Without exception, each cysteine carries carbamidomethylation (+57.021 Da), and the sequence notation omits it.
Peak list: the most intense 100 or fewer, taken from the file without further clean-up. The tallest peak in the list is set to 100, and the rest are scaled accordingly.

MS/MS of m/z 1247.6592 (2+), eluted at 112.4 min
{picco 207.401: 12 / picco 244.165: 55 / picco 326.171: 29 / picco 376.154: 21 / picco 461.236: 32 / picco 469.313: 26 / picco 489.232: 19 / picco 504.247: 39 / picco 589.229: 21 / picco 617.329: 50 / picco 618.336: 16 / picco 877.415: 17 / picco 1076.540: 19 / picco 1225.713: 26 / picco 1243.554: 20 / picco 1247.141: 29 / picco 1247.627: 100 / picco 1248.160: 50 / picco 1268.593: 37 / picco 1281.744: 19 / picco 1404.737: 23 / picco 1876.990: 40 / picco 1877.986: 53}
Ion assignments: y15 1877.986, b5 504.247, b6 +L 617.329, b16 1876.990, b6 isotope 618.336
Candidate peptides:
1) TSMALLFEHRYSVDLLPFVQK: tentative, 60%
2) LPDYKPYPMYPATTSLVNVVPK at M+1: speculative, 15%
The evidence is split between these peptides.
Observed mass: 2493.304 Da

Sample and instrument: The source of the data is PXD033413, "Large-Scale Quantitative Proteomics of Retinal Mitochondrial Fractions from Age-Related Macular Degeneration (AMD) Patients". The specimen is from Homo sapiens. enzyme=trypsin. Instrument: Orbitrap Fusion Lumos.